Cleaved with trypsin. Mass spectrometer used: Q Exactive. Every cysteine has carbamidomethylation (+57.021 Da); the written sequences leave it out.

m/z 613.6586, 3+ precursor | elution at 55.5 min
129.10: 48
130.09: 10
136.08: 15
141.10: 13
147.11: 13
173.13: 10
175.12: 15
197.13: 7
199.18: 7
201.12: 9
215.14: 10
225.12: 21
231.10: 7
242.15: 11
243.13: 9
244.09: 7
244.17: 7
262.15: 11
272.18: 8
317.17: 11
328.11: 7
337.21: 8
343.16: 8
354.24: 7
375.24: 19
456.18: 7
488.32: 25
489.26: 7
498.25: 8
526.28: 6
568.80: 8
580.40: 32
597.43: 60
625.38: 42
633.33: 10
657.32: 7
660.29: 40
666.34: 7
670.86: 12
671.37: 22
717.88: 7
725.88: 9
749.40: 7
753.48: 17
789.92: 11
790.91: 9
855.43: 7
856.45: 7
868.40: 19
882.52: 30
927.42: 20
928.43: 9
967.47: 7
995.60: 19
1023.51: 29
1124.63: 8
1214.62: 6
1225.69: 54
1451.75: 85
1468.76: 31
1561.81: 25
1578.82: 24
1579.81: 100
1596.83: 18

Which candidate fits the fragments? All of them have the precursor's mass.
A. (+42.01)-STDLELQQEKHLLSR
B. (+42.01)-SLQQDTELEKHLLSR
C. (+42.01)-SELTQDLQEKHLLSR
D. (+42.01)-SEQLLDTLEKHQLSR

B, (+42.01)-SLQQDTELEKHLLSR.

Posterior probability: 99%
Fragment assignments: int LS-CO at 173.13, y1+ at 175.12, int LS at 201.12, a2+ at 215.14, b2-H2O+ at 225.12, int TE at 231.10, int LQ at 242.15, b2+ at 243.13, int QD at 244.09, y2+ at 262.15, y3+ at 375.24, y4+ at 488.32, y5+ at 625.38, y11++ at 670.86, y12-H2O++ at 725.88, y6+ at 753.48, y13-H2O++ at 789.92, y7+ at 882.52, y8+ at 995.60, y10+ at 1225.69, y12-NH3+ at 1451.75, y12+ at 1468.76, y13-H2O+ at 1578.82, y13-NH3+ at 1579.81, y13+ at 1596.83